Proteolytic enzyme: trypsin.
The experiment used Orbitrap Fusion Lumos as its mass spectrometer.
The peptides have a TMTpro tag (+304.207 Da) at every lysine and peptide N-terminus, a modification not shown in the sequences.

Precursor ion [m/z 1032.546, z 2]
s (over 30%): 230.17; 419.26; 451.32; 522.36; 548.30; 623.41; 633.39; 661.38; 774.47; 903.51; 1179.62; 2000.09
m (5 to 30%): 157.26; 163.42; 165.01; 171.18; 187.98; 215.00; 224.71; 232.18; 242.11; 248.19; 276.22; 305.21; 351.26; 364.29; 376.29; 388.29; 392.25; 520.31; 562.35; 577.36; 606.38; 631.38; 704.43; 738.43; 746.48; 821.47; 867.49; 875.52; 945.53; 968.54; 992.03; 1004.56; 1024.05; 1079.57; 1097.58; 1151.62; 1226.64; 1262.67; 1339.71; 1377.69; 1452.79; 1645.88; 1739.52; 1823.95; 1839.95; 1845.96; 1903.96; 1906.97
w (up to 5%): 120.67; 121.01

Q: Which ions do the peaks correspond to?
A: whole tag 305.21, b(1) 419.26, y(1) 451.32, a(2) 520.31, y(2) 522.36, b(2) 548.30, y(3)-17 606.38, y(3) 623.41, a(3) 633.39, b(3) 661.38, y(4) 738.43, a(4) 746.48, b(4) 774.47, y(5)-64 821.47, a(5) 875.52, b(5) 903.51, y(6)-64 968.54, y(7)-64 1097.58, a(7) 1151.62, b(7) 1179.62, b(8)-64 1262.67, y(9)-64 1339.71, b(9)-64 1377.69, y(10)-64 1452.79

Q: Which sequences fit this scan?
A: NELLEEFM(ox)DTAK
Reliability: 0.99

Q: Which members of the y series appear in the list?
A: y1, y2, y3 and y4.

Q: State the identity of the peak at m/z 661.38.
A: m/z 661.38 = b(3); the first 3 residues (NEL), charge 1+.